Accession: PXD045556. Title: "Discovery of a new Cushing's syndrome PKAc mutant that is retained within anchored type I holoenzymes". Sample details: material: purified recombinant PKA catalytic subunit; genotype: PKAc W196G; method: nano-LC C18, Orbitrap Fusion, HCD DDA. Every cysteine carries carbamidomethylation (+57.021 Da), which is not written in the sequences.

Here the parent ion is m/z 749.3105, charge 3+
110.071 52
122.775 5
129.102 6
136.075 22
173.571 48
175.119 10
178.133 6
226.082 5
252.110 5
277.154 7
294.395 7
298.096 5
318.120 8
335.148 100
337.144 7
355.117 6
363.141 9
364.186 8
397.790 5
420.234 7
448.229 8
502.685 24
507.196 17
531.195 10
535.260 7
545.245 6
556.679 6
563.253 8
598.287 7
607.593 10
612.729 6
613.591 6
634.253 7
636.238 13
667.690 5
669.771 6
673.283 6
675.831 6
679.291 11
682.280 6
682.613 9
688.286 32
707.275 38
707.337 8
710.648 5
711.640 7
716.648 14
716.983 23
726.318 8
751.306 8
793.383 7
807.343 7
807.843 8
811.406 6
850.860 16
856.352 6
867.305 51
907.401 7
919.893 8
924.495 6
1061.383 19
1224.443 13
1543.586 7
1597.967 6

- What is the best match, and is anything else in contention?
  LT(ph)NHSLYLYGHCAEGDCR
Confidence in the match: highly likely, 95%

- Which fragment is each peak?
  y1 at 175.119; y2 at 335.148; y4 at 507.196; y5 at 636.238; y6 at 707.275; y7 at 867.305; y8++ at 502.685; y9 at 1061.383; y9++ at 531.195; y10 at 1224.443; y10++ at 612.729; y13++ at 807.343; y14++ at 850.860; y2-NH3 at 318.120; b4-H3PO4 at 448.229; b5-H3PO4 at 535.260; b7-H3PO4 at 811.406; b8-H3PO4 at 924.495; b16-H3PO4++ at 907.401; parent-H3PO4+++ at 716.648; NH internal at 252.110; LY internal at 277.154; HC internal at 298.096; GHC internal at 355.117; SLY internal at 364.186; imm(H) at 110.071; imm(Y) at 136.075; parent-H3PO4+++ 13C at 716.983; y13++ 13C at 807.843

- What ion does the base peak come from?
  m/z: 335.148 | Ion: y2 | Description: the last 2 residues (CR), charge 1+

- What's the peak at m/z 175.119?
  m/z 175.119 is identified as y1, representing the last residue (R), charge 1+.

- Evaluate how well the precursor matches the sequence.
  Referenced to the computed m/z of 749.3100, the error is +0.7 ppm.